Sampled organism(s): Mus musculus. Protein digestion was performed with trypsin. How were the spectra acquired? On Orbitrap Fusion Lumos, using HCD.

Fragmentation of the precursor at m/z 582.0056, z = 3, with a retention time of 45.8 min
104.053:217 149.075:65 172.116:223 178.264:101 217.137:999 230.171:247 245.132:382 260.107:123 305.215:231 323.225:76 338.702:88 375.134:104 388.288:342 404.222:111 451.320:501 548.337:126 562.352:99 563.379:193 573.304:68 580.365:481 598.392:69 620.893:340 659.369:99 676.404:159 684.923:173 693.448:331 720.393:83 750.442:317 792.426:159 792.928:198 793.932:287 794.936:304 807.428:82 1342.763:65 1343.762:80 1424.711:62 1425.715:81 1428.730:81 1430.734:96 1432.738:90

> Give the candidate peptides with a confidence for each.
MIMQDK(+304.21)LEK(+304.21), probability 99%

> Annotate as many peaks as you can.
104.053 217 imm. M
149.075 65 none
172.116 223 none
178.264 101 none
217.137 999 a2
230.171 247 none
245.132 382 b2
260.107 123 internal-MQ
305.215 231 whole tag
323.225 76 none
338.702 88 none
375.134 104 internal-MQD
388.288 342 none
404.222 111 none
451.320 501 y1
548.337 126 internal-DK(+304.21)
562.352 99 y2-H2O
563.379 193 y4++
573.304 68 none
580.365 481 y2
598.392 69 none
620.893 340 y5++
659.369 99 none
676.404 159 y6-NH3++
684.923 173 y6++
693.448 331 y3
720.393 83 none
750.442 317 y7++
792.426 159 none
792.928 198 none
793.932 287 none
794.936 304 none
807.428 82 none
1342.763 65 none
1343.762 80 none
1424.711 62 none
1425.715 81 none
1428.730 81 none
1430.734 96 none
1432.738 90 none